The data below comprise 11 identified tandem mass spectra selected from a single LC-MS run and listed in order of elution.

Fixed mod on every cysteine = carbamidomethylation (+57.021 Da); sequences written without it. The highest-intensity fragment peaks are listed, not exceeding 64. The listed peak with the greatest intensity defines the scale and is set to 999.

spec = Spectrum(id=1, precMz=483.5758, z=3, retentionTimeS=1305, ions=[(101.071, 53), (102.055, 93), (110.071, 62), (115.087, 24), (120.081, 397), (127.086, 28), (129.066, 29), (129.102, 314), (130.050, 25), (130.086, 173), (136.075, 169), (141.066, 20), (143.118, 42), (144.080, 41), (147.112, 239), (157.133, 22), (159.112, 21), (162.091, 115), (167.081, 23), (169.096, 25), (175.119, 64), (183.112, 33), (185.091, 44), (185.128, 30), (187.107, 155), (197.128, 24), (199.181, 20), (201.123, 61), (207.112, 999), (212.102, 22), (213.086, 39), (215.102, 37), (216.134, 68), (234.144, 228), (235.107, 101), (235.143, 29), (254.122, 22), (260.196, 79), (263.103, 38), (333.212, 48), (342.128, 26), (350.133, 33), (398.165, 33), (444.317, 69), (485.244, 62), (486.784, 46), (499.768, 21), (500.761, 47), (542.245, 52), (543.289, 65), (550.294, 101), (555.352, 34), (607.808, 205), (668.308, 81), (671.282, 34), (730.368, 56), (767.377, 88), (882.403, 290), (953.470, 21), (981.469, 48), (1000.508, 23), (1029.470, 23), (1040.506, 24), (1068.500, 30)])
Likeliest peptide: SFDVNRPGQDVSK
Conf.: 0.99
Ions assigned: 101.071 is imm. Q; 120.081 is imm. F; 129.102 is y1-H2O; 130.086 is y1-NH3; 147.112 is y1; 159.112 is int(VS-CO); 169.096 is int(VS-H2O); 187.107 is int(VS); 207.112 is a2; 215.102 is int(DV); 216.134 is y2-H2O; 234.144 is y2; 235.107 is b2; 263.103 is int(FD); 333.212 is y3; 350.133 is b3; 398.165 is int(PGQD); 485.244 is int(DVNR); 500.761 is y9^2; 550.294 is y10^2; 607.808 is y11^2; 730.368 is y7; 1000.508 is y9

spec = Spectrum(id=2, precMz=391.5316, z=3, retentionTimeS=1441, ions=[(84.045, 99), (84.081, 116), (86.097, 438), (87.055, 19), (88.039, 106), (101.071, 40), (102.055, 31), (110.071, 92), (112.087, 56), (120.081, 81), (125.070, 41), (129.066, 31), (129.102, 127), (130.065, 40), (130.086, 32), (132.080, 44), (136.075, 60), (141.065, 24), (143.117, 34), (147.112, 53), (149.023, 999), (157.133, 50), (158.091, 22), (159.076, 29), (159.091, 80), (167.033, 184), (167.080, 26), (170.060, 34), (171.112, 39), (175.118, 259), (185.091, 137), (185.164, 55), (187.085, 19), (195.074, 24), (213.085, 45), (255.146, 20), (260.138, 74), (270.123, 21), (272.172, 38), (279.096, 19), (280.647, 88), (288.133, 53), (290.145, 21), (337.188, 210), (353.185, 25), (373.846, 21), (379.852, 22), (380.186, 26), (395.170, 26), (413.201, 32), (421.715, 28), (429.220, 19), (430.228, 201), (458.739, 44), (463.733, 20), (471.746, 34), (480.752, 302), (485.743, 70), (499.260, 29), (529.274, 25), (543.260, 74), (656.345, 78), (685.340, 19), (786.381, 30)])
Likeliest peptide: DPTWINRDR
Conf.: 0.99
Ions assigned: 86.097 is imm. L/I; 87.055 is imm. N; 88.039 is a1; 112.087 is imm. R-NH3; 158.091 is y1-NH3; 159.091 is imm. W; 175.118 is y1; 185.091 is a2; 195.074 is b2-H2O; 213.085 is b2; 260.138 is int(TW-CO); 270.123 is int(TW-H2O); 280.647 is y4^2; 288.133 is int(TW); 290.145 is y2; 337.188 is y5^2; 353.185 is y8^3; 421.715 is y6-NH3^2; 429.220 is y3-NH3; 430.228 is y6^2; 471.746 is y7-H2O^2; 480.752 is y7^2; 499.260 is int(INRD); 529.274 is y8^2; 543.260 is y4-NH3; 656.345 is y5-NH3

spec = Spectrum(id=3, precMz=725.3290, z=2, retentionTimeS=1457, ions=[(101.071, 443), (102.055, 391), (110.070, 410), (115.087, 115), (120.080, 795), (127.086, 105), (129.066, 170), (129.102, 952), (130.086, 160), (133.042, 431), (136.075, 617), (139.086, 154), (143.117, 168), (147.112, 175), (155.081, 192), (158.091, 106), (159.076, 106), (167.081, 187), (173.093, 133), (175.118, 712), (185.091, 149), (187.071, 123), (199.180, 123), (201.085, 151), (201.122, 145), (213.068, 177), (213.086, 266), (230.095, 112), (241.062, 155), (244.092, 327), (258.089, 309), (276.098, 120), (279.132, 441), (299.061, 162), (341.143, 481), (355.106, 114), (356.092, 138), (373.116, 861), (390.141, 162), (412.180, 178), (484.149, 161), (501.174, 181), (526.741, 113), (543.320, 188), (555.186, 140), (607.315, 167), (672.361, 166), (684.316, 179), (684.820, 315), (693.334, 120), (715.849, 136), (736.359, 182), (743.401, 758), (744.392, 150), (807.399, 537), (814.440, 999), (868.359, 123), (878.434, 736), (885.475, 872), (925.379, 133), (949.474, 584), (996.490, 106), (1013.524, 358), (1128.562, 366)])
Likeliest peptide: CPDQAAAETM(+15.99)LAR
Conf.: 0.99
Ions assigned: 101.071 is imm. Q; 102.055 is imm. E; 133.042 is a1; 158.091 is y1-NH3; 175.118 is y1; 230.095 is a2; 258.089 is b2; 341.143 is int(PDQ); 355.106 is b3-H2O; 373.116 is b3; 412.180 is int(PDQA); 484.149 is b4-NH3; 501.174 is b4; 543.320 is y5-CH4SO; 555.186 is b5-NH3; 607.315 is y5; 672.361 is y6-CH4SO; 736.359 is y6; 743.401 is y7-CH4SO; 807.399 is y7; 814.440 is y8-CH4SO; 878.434 is y8; 885.475 is y9-CH4SO; 949.474 is y9; 1128.562 is y11-CH4SO

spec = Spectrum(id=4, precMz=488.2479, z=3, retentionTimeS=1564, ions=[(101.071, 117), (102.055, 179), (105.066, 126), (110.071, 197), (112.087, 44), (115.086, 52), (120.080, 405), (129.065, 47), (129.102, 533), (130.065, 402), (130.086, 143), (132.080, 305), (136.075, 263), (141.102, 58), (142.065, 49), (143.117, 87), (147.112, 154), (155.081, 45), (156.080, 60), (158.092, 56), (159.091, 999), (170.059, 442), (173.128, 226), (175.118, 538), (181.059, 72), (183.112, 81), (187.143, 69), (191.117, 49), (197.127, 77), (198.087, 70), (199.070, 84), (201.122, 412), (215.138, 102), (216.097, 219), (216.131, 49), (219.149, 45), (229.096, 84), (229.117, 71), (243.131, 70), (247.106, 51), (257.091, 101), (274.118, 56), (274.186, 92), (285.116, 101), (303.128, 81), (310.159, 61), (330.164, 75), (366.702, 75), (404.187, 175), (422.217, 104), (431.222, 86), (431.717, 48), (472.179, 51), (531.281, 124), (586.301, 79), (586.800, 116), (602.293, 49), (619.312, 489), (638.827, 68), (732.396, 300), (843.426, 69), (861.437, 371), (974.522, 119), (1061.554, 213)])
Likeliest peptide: WSQSIELSKNDR
Conf.: 0.99
Ions assigned: 101.071 is imm. Q; 102.055 is imm. E; 112.087 is imm. R-NH3; 158.092 is y1-NH3; 159.091 is imm. W; 173.128 is int(SI-CO); 175.118 is y1; 183.112 is int(SI-H2O); 198.087 is int(SQ-H2O); 201.122 is int(SI); 215.138 is int(IE-CO); 216.097 is int(SQ); 243.131 is int(IE); 274.118 is b2; 285.116 is int(SQS-H2O); 303.128 is int(SQS); 310.159 is y5^2; 330.164 is int(SIE); 366.702 is y6^2; 404.187 is y3; 422.217 is y7-H2O^2; 431.222 is y7^2; 472.179 is b4-NH3; 531.281 is y9^2; 586.301 is y10-H2O^2; 586.800 is y10-NH3^2; 602.293 is b5; 619.312 is y5; 638.827 is y11^2; 732.396 is y6; 843.426 is y7-H2O; 861.437 is y7; 974.522 is y8; 1061.554 is y9

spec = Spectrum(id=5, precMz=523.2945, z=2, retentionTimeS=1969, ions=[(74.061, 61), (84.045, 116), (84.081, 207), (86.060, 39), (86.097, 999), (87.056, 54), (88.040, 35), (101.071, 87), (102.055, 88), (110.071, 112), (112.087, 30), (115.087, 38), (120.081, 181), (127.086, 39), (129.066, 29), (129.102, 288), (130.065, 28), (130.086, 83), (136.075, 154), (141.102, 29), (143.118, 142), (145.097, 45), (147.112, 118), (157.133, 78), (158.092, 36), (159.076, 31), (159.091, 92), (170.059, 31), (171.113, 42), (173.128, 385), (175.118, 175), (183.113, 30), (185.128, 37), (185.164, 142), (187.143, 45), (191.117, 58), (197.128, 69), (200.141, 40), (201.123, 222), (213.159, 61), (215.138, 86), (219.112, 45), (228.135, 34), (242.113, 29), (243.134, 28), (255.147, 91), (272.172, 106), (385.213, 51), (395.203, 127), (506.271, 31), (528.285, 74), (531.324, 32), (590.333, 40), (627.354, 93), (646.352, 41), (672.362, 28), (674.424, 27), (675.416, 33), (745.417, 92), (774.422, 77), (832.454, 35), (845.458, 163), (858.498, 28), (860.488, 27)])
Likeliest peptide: SIAFVQQPR
Conf.: 0.99
Ions assigned: 84.045 is imm. Q-NH3; 86.097 is imm. L/I; 101.071 is imm. Q; 112.087 is imm. R-NH3; 120.081 is imm. F; 157.133 is int(IA-CO); 158.092 is y1-NH3; 173.128 is a2; 175.118 is y1; 183.113 is b2-H2O; 185.128 is int(IA); 191.117 is int(AF-CO); 201.123 is b2; 219.112 is int(AF); 228.135 is int(VQ); 255.147 is y2-NH3; 272.172 is y2; 528.285 is y4; 627.354 is y5; 646.352 is b6; 845.458 is y7

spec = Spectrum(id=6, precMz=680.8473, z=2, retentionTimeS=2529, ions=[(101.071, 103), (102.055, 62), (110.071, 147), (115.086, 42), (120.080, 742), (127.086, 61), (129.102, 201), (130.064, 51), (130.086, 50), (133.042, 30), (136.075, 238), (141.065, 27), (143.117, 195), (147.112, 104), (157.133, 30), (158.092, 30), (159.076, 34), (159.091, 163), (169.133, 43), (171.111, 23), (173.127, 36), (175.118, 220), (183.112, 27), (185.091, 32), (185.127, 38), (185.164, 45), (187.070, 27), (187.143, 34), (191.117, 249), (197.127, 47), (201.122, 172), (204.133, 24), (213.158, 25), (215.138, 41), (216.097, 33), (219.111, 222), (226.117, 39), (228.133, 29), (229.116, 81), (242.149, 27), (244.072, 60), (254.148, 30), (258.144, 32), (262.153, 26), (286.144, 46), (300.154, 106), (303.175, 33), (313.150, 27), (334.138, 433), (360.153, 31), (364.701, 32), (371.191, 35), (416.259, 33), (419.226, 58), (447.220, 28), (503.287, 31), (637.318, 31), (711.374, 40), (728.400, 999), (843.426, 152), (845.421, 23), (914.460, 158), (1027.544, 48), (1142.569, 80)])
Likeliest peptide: FADLADPQSIQR
Conf.: 0.99
Ions assigned: 101.071 is imm. Q; 120.080 is imm. F; 157.133 is int(LA-CO); 158.092 is y1-NH3; 159.076 is int(AD-CO); 173.127 is int(SI-CO); 175.118 is y1; 183.112 is int(SI-H2O); 185.127 is int(LA); 187.070 is int(AD); 191.117 is a2; 201.122 is int(SI); 216.097 is int(QS); 219.111 is b2; 226.117 is int(PQ); 229.116 is int(DL); 242.149 is int(IQ); 300.154 is int(ADL); 303.175 is y2; 313.150 is int(PQS); 334.138 is b3; 364.701 is y6^2; 371.191 is int(ADLA); 416.259 is y3; 419.226 is a4; 447.220 is b4; 503.287 is y4; 711.374 is y6-NH3; 728.400 is y6; 843.426 is y7; 914.460 is y8; 1027.544 is y9; 1142.569 is y10

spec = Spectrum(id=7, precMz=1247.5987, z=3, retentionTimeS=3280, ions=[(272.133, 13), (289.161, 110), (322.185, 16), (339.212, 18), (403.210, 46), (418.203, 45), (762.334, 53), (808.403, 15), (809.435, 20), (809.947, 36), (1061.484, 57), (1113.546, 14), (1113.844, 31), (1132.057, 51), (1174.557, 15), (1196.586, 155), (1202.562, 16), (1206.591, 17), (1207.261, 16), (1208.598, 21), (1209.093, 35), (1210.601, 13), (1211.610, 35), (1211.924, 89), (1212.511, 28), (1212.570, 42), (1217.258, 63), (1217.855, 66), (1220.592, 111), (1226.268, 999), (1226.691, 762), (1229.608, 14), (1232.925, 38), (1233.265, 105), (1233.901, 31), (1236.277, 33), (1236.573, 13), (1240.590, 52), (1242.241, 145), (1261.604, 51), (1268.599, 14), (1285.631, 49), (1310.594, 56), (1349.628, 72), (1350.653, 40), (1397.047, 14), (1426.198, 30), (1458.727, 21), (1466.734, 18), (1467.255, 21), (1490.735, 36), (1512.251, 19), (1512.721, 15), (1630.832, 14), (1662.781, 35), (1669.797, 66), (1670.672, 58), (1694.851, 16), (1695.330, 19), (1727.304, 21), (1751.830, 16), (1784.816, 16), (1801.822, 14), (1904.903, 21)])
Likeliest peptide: M(+15.99)VRPGYGLLACDESTGTVGTRLESIGLENTEENR
Conf.: 0.90
Ions assigned: 272.133 is y2-NH3; 289.161 is y2; 339.212 is b3-CH4SO; 403.210 is b3; 418.203 is y3; 762.334 is y6; 1061.484 is y9; 1132.057 is y21^2; 1174.557 is y10; 1196.586 is y22^2; 1226.268 is precursor-CH4SO^3; 1240.590 is b23^2; 1261.604 is y11; 1285.631 is b12-CH4SO; 1349.628 is b12; 1669.797 is y31^2

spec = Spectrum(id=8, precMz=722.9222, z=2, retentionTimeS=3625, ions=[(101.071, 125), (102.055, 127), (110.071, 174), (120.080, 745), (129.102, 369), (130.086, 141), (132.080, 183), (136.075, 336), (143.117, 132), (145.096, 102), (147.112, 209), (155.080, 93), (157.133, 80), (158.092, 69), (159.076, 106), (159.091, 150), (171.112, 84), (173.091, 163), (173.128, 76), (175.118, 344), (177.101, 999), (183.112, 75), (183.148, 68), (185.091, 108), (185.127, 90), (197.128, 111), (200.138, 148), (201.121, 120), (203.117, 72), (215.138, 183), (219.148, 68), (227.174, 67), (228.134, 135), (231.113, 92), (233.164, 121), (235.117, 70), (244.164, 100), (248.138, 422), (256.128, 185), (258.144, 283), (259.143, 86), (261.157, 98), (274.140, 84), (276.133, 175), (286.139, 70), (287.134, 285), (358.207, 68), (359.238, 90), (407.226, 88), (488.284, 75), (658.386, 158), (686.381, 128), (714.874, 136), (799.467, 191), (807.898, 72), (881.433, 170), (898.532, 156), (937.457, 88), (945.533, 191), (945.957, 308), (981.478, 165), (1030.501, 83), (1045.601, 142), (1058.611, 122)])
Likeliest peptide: TTALISSQLELLR
Conf.: 0.90
Ions assigned: 101.071 is imm. Q; 102.055 is imm. E; 158.092 is y1-NH3; 175.118 is y1; 185.091 is b2-H2O; 256.128 is b3-H2O; 274.140 is b3; 945.533 is y8; 1058.611 is y9

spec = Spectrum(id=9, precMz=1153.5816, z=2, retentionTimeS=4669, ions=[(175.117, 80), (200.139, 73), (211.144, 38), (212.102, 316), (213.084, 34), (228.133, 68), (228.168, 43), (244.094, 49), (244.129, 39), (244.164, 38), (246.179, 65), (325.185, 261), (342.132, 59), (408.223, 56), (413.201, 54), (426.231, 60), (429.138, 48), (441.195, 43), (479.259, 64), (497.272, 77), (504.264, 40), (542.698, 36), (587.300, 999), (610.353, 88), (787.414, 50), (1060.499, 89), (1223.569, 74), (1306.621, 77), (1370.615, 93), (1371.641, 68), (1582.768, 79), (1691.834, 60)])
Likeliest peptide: NLPNLTALVM(+15.99)YGTDSIPEDVK
Conf.: 0.90
Ions assigned: 200.139 is a2; 211.144 is int(LP); 212.102 is int(PN); 228.133 is b2; 228.168 is y2-H2O; 246.179 is y2; 325.185 is b3; 413.201 is int(DSIP); 426.231 is int(PNLT); 441.195 is int(PEDV); 497.272 is int(PNLTA); 587.300 is y5; 610.353 is int(PNLTAL); 787.414 is y7; 1060.499 is y10; 1223.569 is y11; 1370.615 is y12; 1582.768 is y14

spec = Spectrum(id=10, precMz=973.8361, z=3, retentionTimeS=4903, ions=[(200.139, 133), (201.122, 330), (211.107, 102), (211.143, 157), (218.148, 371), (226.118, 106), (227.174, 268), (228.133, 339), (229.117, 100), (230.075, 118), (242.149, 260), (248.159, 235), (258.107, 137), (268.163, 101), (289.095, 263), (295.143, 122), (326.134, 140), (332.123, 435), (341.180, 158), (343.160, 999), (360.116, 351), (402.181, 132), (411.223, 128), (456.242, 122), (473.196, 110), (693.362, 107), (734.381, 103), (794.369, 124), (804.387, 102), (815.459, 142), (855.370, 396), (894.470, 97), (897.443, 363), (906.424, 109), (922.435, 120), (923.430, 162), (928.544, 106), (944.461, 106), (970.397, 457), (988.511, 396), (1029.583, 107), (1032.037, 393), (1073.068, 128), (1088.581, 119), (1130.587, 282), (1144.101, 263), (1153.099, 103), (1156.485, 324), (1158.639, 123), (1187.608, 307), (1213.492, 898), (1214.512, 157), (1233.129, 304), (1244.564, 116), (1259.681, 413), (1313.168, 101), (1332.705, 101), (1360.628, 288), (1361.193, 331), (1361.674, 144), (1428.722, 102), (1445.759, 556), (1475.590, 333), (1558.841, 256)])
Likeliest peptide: LNDLCQISSTTQLWTETILNRVDAK
Conf.: 0.99
Ions assigned: 200.139 is a2; 201.122 is y2-NH3; 211.107 is b2-NH3; 218.148 is y2; 228.133 is b2; 326.134 is b3-NH3; 343.160 is b3; 456.242 is b4; 815.459 is y7; 894.470 is y15^2; 928.544 is y8; 944.461 is b8; 988.511 is y17^2; 1029.583 is y9; 1032.037 is y18^2; 1088.581 is y19^2; 1144.101 is y20-NH3^2; 1158.639 is y10; 1259.681 is y11; 1428.722 is y12-NH3; 1445.759 is y12; 1558.841 is y13

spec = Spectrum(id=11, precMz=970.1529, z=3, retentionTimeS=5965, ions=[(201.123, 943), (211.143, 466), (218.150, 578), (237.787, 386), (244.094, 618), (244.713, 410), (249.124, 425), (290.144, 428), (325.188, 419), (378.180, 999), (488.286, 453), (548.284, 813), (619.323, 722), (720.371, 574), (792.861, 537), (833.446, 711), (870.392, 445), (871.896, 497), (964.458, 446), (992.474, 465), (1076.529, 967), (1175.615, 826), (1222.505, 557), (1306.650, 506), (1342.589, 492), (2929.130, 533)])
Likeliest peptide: SVGQASEEYRDIVEAVVNELTAAVCAK
Conf.: 0.90
Ions assigned: 201.123 is y2-NH3; 218.150 is y2; 244.094 is int(NE); 378.180 is y3; 548.284 is y5; 619.323 is y6; 720.371 is y7; 833.446 is y8; 1076.529 is y10; 1175.615 is y11

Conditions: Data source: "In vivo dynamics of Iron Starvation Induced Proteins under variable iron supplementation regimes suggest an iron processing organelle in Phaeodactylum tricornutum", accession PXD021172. Biological source: Phaeodactylum tricornutum. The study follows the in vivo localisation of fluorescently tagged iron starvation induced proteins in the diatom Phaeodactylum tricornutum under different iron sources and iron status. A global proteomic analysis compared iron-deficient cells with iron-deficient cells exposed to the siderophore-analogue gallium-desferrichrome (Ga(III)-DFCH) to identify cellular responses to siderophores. Sample conditions: material: cells. Peptides were generated by digestion with trypsin. Run on Q Exactive Plus.